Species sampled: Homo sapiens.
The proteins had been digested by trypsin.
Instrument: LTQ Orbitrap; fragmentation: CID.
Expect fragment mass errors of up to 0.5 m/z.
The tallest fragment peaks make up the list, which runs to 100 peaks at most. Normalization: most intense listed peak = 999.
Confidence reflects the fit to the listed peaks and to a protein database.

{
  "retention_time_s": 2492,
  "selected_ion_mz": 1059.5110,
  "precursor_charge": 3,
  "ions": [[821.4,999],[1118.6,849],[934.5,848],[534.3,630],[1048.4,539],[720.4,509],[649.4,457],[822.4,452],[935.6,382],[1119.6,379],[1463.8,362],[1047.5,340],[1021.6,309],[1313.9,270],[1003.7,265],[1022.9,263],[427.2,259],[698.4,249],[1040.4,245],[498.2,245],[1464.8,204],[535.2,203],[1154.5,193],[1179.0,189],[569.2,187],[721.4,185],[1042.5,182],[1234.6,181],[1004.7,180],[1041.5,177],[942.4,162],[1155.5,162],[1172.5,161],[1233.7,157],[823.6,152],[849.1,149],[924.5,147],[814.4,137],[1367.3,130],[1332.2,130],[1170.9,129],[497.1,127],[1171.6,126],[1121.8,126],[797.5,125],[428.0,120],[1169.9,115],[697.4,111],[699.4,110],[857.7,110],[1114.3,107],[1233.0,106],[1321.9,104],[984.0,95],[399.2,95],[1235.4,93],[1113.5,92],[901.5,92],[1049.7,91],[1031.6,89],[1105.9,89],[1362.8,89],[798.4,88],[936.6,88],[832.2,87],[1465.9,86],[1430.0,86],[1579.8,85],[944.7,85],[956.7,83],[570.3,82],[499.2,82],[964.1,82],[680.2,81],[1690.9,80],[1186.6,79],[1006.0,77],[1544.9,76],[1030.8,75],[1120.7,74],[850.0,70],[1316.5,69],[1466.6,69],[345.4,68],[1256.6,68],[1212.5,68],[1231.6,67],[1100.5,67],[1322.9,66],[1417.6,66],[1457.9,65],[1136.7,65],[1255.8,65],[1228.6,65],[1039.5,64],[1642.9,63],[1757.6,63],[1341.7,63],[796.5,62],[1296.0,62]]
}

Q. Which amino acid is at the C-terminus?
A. Lysine [K].

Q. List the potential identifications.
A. QTDVAAEVKNDGKNQDTEDALLTADSAQTK - 0.99

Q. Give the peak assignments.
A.
498.2,b5-NH3+
499.2,b5-NH3+ M+1
534.3,y5+
535.2,y5+ M+1
649.4,y6+
697.4,b7-H2O+
698.4,b7-NH3+
699.4,b7-NH3+ M+1
720.4,y7+
721.4,y7+ M+1
796.5,b8-H2O+
797.5,b8-NH3+
814.4,b8+
821.4,y8+
822.4,y8+ M+1
857.7,b16++
924.5,b9-H2O+
934.5,y9+
935.6,y9+ M+1
942.4,b9+
1003.7,y19++
1039.5,b10-NH3+
1047.5,y10+
1118.6,y11+
1119.6,y11+ M+1
1154.5,b11-NH3+
1155.5,b11-NH3+ M+1
1171.6,b11+
1228.6,b12+
1231.6,y23++
1233.7,y12+
1255.8,b24-H2O++
1362.8,y13+
1367.3,y26++
1463.8,y14+
1464.8,y14+ M+1

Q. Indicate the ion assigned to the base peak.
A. The ion at m/z 821.4 is y8+, corresponding to the last 8 residues (TADSAQTK), charge 1+.

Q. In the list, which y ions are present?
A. y5, y6, y7, y8, y9, y10, y11, y12, y13, y14, y19, y23 and y26.